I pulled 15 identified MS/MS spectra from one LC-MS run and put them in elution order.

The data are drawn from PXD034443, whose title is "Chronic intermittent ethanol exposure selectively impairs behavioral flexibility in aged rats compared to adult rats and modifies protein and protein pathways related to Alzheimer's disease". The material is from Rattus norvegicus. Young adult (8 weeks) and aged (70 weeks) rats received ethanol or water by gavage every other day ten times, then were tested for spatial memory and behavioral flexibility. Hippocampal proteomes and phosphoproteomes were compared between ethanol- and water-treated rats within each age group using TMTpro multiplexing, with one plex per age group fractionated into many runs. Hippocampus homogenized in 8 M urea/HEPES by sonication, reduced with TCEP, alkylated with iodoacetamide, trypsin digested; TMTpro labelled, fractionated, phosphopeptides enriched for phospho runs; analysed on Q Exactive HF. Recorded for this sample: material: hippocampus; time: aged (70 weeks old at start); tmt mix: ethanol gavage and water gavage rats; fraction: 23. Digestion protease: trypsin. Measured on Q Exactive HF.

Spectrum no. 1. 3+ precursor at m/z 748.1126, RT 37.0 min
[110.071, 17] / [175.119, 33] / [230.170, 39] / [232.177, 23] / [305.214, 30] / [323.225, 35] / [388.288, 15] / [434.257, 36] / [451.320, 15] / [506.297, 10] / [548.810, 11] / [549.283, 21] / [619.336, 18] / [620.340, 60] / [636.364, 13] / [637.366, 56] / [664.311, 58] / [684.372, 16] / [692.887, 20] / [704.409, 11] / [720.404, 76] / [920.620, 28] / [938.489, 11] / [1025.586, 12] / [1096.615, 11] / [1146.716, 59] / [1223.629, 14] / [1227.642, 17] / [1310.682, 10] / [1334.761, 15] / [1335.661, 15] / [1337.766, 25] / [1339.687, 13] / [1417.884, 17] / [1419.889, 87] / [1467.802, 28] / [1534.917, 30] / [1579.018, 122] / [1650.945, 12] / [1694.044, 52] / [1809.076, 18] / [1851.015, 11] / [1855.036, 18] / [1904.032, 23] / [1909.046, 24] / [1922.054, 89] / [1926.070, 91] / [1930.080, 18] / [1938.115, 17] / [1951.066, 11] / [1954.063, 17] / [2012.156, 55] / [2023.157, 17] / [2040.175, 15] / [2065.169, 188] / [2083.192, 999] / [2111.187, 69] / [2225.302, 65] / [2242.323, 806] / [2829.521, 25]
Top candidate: [+304.2071]-EDDK[+304.2071]PETVIK[+304.2071]R
ID confidence: 90%
Elemental formula: C80[13C]21H171N19[15N]6O30
Cleavages seen: 6 of 10
Interpreted peaks:
175.119 y1
305.214 tag ion
434.257 b1
548.810 b4++
549.283 b2
664.311 b3
920.620 y5
1096.615 b4
1146.716 y7
1579.018 y8
1694.044 y9
1809.076 y10
2242.323 precursor

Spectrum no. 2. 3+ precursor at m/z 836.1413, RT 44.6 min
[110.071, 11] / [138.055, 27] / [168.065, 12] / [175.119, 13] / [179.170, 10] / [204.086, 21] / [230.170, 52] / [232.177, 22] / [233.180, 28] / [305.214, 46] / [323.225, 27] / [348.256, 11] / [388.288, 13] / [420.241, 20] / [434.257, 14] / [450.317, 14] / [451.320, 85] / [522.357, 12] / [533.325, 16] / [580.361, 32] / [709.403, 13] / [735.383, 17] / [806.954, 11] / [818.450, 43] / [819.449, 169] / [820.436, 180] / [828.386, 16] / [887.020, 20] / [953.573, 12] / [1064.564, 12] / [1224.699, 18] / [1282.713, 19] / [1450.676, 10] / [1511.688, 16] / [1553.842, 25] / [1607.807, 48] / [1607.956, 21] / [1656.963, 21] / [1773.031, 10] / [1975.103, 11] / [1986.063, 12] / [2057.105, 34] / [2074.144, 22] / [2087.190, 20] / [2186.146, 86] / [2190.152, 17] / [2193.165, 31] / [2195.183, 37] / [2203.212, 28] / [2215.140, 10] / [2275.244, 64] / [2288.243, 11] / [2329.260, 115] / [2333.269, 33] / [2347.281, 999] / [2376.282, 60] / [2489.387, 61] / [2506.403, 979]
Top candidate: [+304.2071]-EVSDK[+304.2071]DRDFAAAAAK[+304.2071]
ID confidence: 90%
Elemental formula: C91[13C]21H183N23[15N]6O34
Cleavages seen: 7 of 14
Interpreted peaks:
305.214 tag ion
434.257 b1
451.320 y1
522.357 y2
533.325 b2
735.383 b4
953.573 y7
1224.699 y9
1282.713 b6
1553.842 b8
2506.403 precursor

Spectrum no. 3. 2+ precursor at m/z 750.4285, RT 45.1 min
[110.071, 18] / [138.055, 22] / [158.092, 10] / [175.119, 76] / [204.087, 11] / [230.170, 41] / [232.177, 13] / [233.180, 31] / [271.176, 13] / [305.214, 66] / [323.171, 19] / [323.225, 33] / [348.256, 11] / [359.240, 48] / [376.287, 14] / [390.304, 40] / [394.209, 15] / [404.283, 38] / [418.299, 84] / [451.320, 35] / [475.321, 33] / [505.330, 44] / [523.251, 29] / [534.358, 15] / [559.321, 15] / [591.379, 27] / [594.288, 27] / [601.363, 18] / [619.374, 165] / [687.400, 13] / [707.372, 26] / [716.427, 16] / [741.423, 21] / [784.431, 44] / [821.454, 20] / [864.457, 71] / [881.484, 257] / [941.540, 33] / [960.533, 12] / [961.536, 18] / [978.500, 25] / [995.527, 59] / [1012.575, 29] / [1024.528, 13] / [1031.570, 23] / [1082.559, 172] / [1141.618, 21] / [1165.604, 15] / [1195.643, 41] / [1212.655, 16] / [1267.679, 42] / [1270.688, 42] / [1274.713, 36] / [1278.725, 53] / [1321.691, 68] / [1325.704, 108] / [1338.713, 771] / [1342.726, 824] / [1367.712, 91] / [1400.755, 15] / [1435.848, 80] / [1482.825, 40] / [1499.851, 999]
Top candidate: [+304.2071]-LSNPPQAEAIR
ID confidence: 99%
Elemental formula: C59[13C]7H111N17[15N]2O20
Cleavages seen: 9 of 10
Interpreted peaks:
158.092 y1-NH3
175.119 y1
271.176 y2-NH3
305.214 tag ion
323.171 int. PPQ
359.240 y3
390.304 a1
394.209 int. PPQA
418.299 b1
505.330 b2
523.251 int. PPQAE
559.321 y5
591.379 a3
594.288 int. PPQAEA
601.363 b3-H2O
619.374 b3
716.427 b4
741.423 precursor-H2O++
784.431 y7
864.457 y8-NH3
881.484 y8
941.540 b6
978.500 y9-NH3
995.527 y9
1012.575 b7
1082.559 y10
1141.618 b8
1212.655 b9
1499.851 precursor

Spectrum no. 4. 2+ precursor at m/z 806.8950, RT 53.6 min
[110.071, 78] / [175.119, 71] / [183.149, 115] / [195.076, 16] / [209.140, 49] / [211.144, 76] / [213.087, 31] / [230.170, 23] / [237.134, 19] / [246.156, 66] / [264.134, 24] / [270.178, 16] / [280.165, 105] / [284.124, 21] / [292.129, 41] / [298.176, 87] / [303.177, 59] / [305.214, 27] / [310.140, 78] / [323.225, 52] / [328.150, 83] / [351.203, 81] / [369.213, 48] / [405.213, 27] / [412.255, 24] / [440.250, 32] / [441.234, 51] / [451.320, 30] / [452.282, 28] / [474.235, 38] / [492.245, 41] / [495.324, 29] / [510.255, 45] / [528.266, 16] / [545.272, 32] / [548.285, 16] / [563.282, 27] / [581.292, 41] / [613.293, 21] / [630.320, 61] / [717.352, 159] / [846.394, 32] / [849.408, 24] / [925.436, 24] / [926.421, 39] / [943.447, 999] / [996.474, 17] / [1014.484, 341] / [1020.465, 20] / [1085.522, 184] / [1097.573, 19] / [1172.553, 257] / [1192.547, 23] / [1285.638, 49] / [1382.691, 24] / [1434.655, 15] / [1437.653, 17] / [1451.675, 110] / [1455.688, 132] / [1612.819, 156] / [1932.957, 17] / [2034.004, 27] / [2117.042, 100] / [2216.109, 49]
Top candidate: [+42.0106]-STPLSAAPESPTEGAR
ID confidence: 99%
Elemental formula: C67H109N19O27
Cleavages seen: 12 of 15
Interpreted peaks:
175.119 y1
183.149 int. PL-CO
211.144 int. PL
213.087 b2-H2O
246.156 y2
280.165 int. PLS-H2O
298.176 int. PLS
303.177 y3
310.140 b3-H2O
328.150 b3
369.213 int. PLSA
440.250 int. PLSAA
441.234 b4
510.255 b5-H2O
528.266 b5
581.292 b6-H2O
613.293 y6-NH3
630.320 y6
717.352 y7
846.394 y8
925.436 y9-H2O
926.421 y9-NH3
943.447 y9
996.474 y10-H2O
1014.484 y10
1085.522 y11
1172.553 y12
1285.638 y13
1382.691 y14

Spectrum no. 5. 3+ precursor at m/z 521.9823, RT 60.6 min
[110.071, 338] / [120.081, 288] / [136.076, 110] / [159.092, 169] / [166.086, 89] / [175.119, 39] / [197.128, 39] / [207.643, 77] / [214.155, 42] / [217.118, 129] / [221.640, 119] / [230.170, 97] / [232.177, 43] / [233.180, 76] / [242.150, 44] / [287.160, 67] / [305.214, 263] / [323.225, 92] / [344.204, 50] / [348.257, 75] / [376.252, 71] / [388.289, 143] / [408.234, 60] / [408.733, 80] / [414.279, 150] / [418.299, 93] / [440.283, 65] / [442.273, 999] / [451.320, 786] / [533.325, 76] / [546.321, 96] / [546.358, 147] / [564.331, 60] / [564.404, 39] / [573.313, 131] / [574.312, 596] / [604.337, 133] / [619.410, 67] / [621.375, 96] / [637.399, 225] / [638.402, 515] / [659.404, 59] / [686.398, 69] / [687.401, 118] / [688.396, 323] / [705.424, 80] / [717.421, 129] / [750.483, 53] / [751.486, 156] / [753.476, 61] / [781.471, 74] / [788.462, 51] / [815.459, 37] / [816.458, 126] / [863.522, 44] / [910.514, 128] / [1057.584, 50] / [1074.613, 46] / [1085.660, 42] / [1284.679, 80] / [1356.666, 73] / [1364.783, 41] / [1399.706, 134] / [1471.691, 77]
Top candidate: [+304.2071]-HMLQIWK[+304.2071]
ID confidence: 90%
Also possible: [+304.2071]-HMLQLWK[+304.2071] - 10%
Elemental formula: C61[13C]14H120N14[15N]4O15S
Cleavages seen: 6 of 6
Interpreted peaks under the best match:
110.071 imm. H
159.092 imm. W
221.640 b1++
287.160 b2++
305.214 tag ion
414.279 a1
442.273 b1
451.320 y1
573.313 b2
637.399 y2
686.398 b3
750.483 y3
910.514 b5-NH3

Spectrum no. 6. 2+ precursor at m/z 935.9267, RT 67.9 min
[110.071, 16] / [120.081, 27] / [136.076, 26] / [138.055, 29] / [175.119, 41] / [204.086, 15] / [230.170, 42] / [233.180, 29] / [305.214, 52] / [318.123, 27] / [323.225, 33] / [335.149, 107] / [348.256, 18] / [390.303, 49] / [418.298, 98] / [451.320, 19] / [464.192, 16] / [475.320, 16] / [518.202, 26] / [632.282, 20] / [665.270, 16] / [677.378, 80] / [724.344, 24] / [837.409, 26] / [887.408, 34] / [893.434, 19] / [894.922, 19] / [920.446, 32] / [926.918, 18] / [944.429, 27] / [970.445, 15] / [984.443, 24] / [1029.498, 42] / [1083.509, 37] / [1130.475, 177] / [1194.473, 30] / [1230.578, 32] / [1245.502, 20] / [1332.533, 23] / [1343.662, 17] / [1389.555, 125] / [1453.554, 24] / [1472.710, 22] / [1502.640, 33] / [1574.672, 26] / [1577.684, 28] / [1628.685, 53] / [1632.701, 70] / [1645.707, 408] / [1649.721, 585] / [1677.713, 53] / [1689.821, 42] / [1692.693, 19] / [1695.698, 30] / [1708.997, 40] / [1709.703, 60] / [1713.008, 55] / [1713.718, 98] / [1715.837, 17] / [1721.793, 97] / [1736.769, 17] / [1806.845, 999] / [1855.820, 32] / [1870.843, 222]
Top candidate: [+304.2071]-LGSDC[+57.0215]M[+15.9949]YFLEC[+57.0215]R
ID confidence: 90%
Elemental formula: C73[13C]7H124N18[15N]2O25S3
Cleavages seen: 9 of 11
Interpreted peaks:
120.081 imm. F
136.076 imm. Y
175.119 y1
305.214 tag ion
318.123 y2-NH3
335.149 y2
390.303 a1
418.298 b1
464.192 y3
475.320 b2
677.378 b4
724.344 y5
837.409 b5
887.408 y6
920.446 b6-CH4SO
926.918 precursor-H2O++
970.445 y7-CH4SO
984.443 b6
1083.509 b7-CH4SO
1130.475 y8-CH4SO
1194.473 y8
1230.578 b8-CH4SO
1245.502 y9-CH4SO
1332.533 y10-CH4SO
1343.662 b9-CH4SO
1389.555 y11-CH4SO
1453.554 y11
1472.710 b10-CH4SO
1870.843 precursor

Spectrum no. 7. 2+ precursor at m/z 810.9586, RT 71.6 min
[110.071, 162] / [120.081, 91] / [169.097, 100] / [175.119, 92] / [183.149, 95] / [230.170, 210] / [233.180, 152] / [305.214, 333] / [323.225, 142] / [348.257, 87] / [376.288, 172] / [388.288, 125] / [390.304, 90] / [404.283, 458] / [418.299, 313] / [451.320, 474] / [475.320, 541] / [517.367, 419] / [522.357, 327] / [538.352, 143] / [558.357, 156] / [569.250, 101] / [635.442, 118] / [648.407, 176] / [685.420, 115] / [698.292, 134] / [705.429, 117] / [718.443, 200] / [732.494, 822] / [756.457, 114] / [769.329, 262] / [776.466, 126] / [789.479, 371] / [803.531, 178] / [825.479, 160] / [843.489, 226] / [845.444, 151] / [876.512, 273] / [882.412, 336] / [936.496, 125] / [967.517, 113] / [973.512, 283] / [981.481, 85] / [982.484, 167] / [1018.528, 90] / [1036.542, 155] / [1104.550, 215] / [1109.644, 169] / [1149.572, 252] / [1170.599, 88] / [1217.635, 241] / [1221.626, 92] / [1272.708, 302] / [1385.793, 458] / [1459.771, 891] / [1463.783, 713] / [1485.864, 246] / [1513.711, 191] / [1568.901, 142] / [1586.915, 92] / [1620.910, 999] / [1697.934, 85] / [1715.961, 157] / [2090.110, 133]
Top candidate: [+304.2071]-VLMGAC[+57.0215]FSK[+304.2071]
ID confidence: 99%
Elemental formula: C60[13C]14H123N13[15N]4O18S2
Cleavages seen: 8 of 8
Interpreted peaks:
120.081 imm. F
305.214 tag ion
376.288 a1
404.283 b1
451.320 y1
517.367 b2
538.352 y2
648.407 b3
685.420 y3
705.429 b4
776.466 b5
845.444 y4
936.496 b6
973.512 y6
1104.550 y7
1170.599 b8
1217.635 y8
1620.910 precursor

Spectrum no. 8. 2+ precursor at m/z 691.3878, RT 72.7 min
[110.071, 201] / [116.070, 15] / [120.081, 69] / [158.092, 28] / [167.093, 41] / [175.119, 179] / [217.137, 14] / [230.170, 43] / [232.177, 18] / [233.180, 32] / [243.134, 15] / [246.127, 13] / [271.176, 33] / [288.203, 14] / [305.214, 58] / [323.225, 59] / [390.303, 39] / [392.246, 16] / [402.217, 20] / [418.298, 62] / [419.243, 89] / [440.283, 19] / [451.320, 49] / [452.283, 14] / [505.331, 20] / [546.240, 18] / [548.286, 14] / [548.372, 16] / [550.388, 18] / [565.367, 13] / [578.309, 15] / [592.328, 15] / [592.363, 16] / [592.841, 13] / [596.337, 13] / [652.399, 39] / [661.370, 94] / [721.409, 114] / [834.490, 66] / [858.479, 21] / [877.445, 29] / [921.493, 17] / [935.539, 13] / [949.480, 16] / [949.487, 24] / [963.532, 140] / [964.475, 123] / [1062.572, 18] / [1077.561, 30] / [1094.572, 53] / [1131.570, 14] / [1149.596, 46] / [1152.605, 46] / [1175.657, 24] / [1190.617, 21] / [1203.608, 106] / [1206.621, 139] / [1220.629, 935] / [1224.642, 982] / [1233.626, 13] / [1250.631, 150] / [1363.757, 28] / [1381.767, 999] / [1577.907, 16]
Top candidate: [+304.2071]-ISSELEMLR
ID confidence: 99%
Elemental formula: C53[13C]7H105N13[15N]2O19S
Cleavages seen: 8 of 8
Interpreted peaks:
158.092 y1-NH3
175.119 y1
271.176 y2-NH3
288.203 y2
305.214 tag ion
390.303 a1
402.217 y3-NH3
418.298 b1
419.243 y3
505.331 b2
548.286 y4
592.363 b3
661.370 y5
721.409 b4
834.490 b5
877.445 y7
935.539 a6
963.532 b6
964.475 y8
1094.572 b7
1381.767 precursor

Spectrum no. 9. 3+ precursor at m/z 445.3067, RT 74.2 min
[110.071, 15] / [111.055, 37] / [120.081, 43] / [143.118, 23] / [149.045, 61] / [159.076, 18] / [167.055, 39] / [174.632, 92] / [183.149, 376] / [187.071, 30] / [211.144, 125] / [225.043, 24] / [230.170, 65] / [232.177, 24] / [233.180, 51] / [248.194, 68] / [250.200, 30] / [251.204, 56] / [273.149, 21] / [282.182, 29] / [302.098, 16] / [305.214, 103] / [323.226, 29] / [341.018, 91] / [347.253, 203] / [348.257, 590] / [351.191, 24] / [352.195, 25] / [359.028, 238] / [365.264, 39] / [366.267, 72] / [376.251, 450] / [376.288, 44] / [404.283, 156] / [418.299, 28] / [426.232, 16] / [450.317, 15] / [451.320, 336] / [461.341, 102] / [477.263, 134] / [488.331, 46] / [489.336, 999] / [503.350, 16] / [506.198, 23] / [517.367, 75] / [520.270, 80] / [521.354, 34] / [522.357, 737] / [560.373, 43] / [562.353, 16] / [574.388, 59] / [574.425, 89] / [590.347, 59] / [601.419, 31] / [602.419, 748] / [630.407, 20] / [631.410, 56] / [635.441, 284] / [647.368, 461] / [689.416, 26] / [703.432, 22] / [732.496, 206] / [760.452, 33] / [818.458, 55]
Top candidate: [+304.2071]-ALIPLAK[+304.2071]
ID confidence: 98%
Elemental formula: C51[13C]14H114N10[15N]4O14
Cleavages seen: 6 of 6
Interpreted peaks:
183.149 int. IP-CO
211.144 int. IP
282.182 int. PLA
305.214 tag ion
348.257 a1
376.251 b1
451.320 y1
461.341 a2
489.336 b2
522.357 y2
574.425 a3
602.419 b3
635.441 y3
732.496 y4

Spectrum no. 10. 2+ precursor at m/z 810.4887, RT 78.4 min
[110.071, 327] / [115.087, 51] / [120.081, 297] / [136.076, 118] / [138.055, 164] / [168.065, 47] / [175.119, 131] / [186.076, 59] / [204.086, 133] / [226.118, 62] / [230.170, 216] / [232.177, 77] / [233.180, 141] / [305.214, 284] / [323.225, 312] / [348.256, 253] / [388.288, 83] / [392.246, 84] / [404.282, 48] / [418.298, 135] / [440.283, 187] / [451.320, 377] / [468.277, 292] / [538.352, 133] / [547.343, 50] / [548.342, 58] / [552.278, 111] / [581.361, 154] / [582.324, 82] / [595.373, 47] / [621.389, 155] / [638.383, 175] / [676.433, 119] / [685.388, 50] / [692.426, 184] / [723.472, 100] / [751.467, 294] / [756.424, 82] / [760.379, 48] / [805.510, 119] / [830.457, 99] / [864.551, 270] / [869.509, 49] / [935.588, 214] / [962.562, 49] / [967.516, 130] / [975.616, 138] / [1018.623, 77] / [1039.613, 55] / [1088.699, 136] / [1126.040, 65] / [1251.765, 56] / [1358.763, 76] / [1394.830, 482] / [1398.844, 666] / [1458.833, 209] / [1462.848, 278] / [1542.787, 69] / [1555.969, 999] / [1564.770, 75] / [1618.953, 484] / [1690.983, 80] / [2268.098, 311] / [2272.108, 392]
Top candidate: [+304.2071]-YLGLLAM[+15.9949]SK[+304.2071]
ID confidence: 99%
Elemental formula: C62[13C]14H128N12[15N]4O19S
Cleavages seen: 8 of 8
Interpreted peaks:
136.076 imm. Y
305.214 tag ion
440.283 a1
451.320 y1
468.277 b1
538.352 y2
581.361 b2
621.389 y3-CH4SO
638.383 b3
685.388 y3
692.426 y4-CH4SO
723.472 a4
751.467 b4
756.424 y4
805.510 y5-CH4SO
864.551 b5
869.509 y5
935.588 b6
975.616 y7-CH4SO
1018.623 b7-CH4SO
1039.613 y7
1088.699 y8-CH4SO

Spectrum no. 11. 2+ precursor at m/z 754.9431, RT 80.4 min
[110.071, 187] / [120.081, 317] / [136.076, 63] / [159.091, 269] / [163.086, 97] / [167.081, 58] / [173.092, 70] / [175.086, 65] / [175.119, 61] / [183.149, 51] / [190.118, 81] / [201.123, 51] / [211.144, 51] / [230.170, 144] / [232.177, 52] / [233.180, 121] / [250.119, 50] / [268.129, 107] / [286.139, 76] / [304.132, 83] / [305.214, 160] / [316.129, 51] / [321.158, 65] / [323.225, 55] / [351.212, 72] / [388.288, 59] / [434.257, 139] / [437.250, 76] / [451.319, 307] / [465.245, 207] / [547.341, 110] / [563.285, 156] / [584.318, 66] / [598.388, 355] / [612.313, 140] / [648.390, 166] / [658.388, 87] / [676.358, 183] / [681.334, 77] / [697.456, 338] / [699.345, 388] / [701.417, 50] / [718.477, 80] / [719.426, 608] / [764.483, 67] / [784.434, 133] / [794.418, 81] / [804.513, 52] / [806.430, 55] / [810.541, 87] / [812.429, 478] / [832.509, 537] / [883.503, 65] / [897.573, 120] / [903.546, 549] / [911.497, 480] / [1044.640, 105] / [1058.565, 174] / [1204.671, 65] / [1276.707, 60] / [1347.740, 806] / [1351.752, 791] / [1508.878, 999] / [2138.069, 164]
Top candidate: [+304.2071]-C[+57.0215]FSIVFK[+304.2071]
ID confidence: 99%
Elemental formula: C59[13C]14H115N11[15N]4O16S
Cleavages seen: 6 of 6
Interpreted peaks:
120.081 imm. F
305.214 tag ion
437.250 a1
451.319 y1
465.245 b1
584.318 a2
598.388 y2
612.313 b2
681.334 b3-H2O
697.456 y3
699.345 b3
784.434 a4
794.418 b4-H2O
810.541 y4
812.429 b4
883.503 a5
897.573 y5
911.497 b5
1044.640 y6
1058.565 b6
1508.878 precursor

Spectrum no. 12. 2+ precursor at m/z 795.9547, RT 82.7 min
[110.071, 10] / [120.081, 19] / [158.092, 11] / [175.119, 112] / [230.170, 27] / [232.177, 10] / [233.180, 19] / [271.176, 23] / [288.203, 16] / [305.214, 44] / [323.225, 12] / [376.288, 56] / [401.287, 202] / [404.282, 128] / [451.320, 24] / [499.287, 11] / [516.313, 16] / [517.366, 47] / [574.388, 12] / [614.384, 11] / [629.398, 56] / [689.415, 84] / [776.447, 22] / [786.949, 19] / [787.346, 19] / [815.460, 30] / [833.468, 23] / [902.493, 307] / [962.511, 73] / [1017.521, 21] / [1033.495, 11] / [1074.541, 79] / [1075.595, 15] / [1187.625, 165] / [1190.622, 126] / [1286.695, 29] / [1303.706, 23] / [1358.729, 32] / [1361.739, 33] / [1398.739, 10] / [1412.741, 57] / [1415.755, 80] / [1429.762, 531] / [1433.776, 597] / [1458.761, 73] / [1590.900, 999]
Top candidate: [+304.2071]-VLGDSGELDILR
ID confidence: 99%
Elemental formula: C63[13C]7H120N16[15N]2O23
Cleavages seen: 11 of 11
Interpreted peaks:
158.092 y1-NH3
175.119 y1
271.176 y2-NH3
288.203 y2
305.214 tag ion
376.288 a1
401.287 y3
404.282 b1
499.287 y4-NH3
516.313 y4
517.366 b2
574.388 b3
629.398 y5
689.415 b4
776.447 b5
786.949 precursor-H2O++
815.460 y7
833.468 b6
902.493 y8
962.511 b7
1017.521 y9
1074.541 y10
1075.595 b8
1187.625 y11
1190.622 b9
1303.706 b10
1590.900 precursor

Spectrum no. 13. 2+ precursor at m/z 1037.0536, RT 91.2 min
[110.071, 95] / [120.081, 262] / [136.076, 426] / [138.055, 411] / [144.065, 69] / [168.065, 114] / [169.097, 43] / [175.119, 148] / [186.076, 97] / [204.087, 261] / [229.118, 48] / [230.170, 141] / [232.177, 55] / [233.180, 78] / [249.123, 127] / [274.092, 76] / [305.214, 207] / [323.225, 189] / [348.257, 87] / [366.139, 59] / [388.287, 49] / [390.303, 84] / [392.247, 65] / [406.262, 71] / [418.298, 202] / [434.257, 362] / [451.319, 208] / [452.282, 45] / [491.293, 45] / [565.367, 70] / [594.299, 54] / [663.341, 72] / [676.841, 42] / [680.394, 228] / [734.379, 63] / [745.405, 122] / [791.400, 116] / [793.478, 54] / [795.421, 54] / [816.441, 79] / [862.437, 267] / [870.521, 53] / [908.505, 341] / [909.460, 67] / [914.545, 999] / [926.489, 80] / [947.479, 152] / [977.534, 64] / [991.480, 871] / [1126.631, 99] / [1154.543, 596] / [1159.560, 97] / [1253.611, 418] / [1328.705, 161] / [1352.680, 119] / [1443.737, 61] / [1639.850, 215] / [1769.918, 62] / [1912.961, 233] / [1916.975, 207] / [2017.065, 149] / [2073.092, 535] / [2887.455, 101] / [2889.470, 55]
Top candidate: [+304.2071]-EPVDAMPDPTPFLLAR
ID confidence: 90%
Elemental formula: C88[13C]7H150N20[15N]2O27S
Cleavages seen: 7 of 15
Interpreted peaks:
120.081 imm. F
175.119 y1
305.214 tag ion
406.262 a1
434.257 b1
745.405 b4
816.441 b5
914.545 y8
947.479 b6
1126.631 y10
1159.560 b8
1328.705 y12
1443.737 y13
1639.850 y15
2073.092 precursor

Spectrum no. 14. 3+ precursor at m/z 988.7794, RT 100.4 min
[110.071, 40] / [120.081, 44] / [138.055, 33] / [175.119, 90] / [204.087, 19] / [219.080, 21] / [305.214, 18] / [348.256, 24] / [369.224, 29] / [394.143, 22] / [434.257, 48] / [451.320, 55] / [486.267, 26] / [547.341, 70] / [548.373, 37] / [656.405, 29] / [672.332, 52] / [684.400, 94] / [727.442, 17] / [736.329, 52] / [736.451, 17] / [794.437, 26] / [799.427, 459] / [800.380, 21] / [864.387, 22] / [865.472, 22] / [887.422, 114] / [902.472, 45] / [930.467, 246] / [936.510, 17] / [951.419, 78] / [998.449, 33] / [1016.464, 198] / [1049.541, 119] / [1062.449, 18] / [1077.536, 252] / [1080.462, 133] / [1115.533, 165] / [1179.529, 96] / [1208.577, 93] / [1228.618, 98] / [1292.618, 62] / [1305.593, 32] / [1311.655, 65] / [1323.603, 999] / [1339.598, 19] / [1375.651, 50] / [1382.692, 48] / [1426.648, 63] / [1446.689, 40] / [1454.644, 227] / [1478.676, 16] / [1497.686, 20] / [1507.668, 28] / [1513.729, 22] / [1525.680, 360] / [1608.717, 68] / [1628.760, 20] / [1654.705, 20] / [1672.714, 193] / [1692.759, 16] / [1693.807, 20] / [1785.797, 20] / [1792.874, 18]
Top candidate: [+304.2071]-ELHDMFMDMAM[+15.9949]LVESQGEM[+15.9949]IDR
ID confidence: 98%
Elemental formula: C117[13C]7H199N29[15N]2O42S5
Cleavages seen: 17 of 21
Interpreted peaks:
110.071 imm. H
120.081 imm. F
175.119 y1
219.080 int. AM[+15.9949]
305.214 tag ion
394.143 int. DMF
434.257 b1
486.267 y4-CH4SO
547.341 b2
656.405 a3
672.332 y6-CH4SO
684.400 b3
736.329 y6
799.427 b4
864.387 y7
887.422 y8-CH4SO
902.472 a5
930.467 b5
951.419 y8
998.449 b14-H2O++
1016.464 y9-CH4SO
1049.541 a6
1062.449 y9-H2O
1077.536 b6
1080.462 y9
1115.533 y10-CH4SO
1179.529 y10
1208.577 b7
1228.618 y11-CH4SO
1292.618 y11
1305.593 b8-H2O
1323.603 b8
1375.651 y12-CH4SO
1426.648 a9
1446.689 y13-CH4SO
1454.644 b9
1497.686 a10
1507.668 b10-H2O
1525.680 b10
1608.717 b11-CH4SO
1654.705 b11-H2O
1672.714 b11
1692.759 y15-CH4SO
1785.797 b12

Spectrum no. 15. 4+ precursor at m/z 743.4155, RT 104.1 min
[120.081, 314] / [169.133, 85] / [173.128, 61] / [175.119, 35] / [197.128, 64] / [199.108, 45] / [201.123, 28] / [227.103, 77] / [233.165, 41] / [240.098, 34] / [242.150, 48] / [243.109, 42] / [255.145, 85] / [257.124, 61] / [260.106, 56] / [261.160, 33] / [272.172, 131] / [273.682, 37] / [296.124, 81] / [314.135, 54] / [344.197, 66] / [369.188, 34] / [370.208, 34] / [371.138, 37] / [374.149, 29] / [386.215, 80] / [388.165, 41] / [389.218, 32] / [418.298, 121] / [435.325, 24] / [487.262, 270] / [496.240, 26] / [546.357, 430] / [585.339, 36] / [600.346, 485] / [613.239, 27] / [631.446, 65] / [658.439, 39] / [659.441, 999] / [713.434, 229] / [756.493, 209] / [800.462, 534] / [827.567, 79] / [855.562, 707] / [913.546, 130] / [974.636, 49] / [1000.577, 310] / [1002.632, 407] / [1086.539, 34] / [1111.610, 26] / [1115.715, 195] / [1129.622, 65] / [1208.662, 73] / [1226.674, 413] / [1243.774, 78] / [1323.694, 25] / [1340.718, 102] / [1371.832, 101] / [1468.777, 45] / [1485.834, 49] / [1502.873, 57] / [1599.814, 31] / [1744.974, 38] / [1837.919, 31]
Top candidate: [+304.2071]-LQLPVFLQQMQNPESLSILTNPR
ID confidence: 99%
Elemental formula: C127[13C]7H221N33[15N]2O38S
Cleavages seen: 22 of 22
Interpreted peaks:
120.081 imm. F
169.133 int. PV-CO
173.128 int. SL-CO
175.119 y1
197.128 int. PV
199.108 int. PE-CO
201.123 int. SL
227.103 int. PE
233.165 int. FL-CO
242.150 int. QL
243.109 int. QN
255.145 y2-NH3
257.124 int. QQ
260.106 int. QM
261.160 int. FL
272.172 y2
296.124 int. PES-H2O
314.135 int. PES
344.197 int. PVF
369.188 y3-NH3
370.208 int. LQQ
374.149 int. MQN
386.215 y3
388.165 int. QQM
389.218 int. FLQ
418.298 b1
487.262 y4
546.357 b2
585.339 int. PVFLQ
600.346 y5
631.446 a3
659.441 b3
713.434 y6
756.493 b4
800.462 y7
827.567 a5
855.562 b5
913.546 y8
974.636 a6
1000.577 y9
1002.632 b6
1111.610 y10-H2O
1115.715 b7
1129.622 y10
1208.662 y11-H2O
1226.674 y11
1243.774 b8
1323.694 y12-NH3
1340.718 y12
1371.832 b9
1468.777 y13
1485.834 b10-NH3
1502.873 b10
1599.814 y14
1744.974 b12
1837.919 y16-H2O